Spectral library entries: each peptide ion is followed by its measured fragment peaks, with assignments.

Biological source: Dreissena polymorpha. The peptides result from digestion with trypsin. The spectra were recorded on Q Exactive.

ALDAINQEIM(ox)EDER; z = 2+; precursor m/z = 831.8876
120.081	24
127.086	22
129.102	58
130.087	8
133.042	5
136.075	24
147.112	14
157.134	46 "a2"
158.092	5 "y1-NH3"
159.076	6 "int. DA-CO"
159.091	5
171.113	7
175.119	46 "y1"
183.148	5
185.129	39 "b2"
185.165	5
187.071	6 "int. DA"
201.123	13
211.145	5
216.097	5
226.119	5
228.132	6 "int. IN"
230.114	5
243.108	13 "int. NQ"
300.120	6
300.155	100 "b3"
304.161	65 "y2"
343.197	20 "a4"
371.192	69 "b4"
404.226	15
419.188	6 "y3"
439.251	5
484.283	5
501.304	7
548.228	6 "y4"
550.225	7
631.268	16 "y5-CH4SO"
695.265	22 "y5"
700.367	5
744.355	17 "y6-CH4SO"
762.315	15
763.340	5
767.380	16
808.347	20 "y6"
834.407	5
873.396	18 "y7-CH4SO"
899.489	5
900.492	16
937.394	22 "y7"
984.431	14
1001.447	18 "y8-CH4SO"
1034.514	6
1065.448	8 "y8"
1080.464	6
1098.462	24
1115.498	78 "y9-CH4SO"
1162.465	8 "y9-NH3"
1179.486	49 "y9"
1185.532	7
1223.617	5
1228.580	19 "y10-CH4SO"
1246.619	5
1292.586	8 "y10"
1293.569	6
Estimated confidence: 99%

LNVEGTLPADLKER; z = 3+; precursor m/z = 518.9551
129.103	4
141.102	9 "int. PA-CO"
159.076	2 "int. GT"
169.061	2
169.097	7 "int. PA"
175.119	13 "y1"
183.113	19
186.124	11 "int. NV-CO"
194.082	2
200.139	7 "a2"
201.124	11 "int. VE-CO"
211.107	14 "b2-NH3"
214.118	4 "int. NV"
224.103	2
226.157	2
228.134	45 "b2"
229.116	9 "int. VE"
242.114	2
252.099	2
254.150	6
270.107	11 "int. EGT-H2O"
273.174	4 "y4++"
282.181	14 "int. LPA"
284.125	7 "int. PAD"
286.140	2 "int. VEG"
288.118	12 "int. EGT"
299.062	5
304.162	4 "y2"
310.177	2 "b3-NH3"
327.203	4 "b3"
337.189	2
343.160	2 "int. NVE"
355.199	6
359.241	1
366.206	2 "y6++"
373.209	2
387.187	2 "int. VEGT"
397.212	2
398.252	4
411.227	4
414.732	48 "y7++"
432.258	4 "y3"
471.274	4 "y8++"
487.298	2
497.317	4
545.342	20 "y4"
550.308	4 "y10++"
574.331	9
605.828	2 "y11-H2O++"
614.832	2 "y11++"
626.359	2
660.366	11 "y5"
685.356	4
702.392	2
731.401	13 "y6"
741.388	22
810.443	2 "y7-H2O"
811.436	4 "y7-NH3"
828.457	100 "y7"
854.474	2
941.539	9 "y8"
1042.595	2 "y9"
1099.603	9 "y10"
1228.654	4 "y11"
Estimated confidence: 99%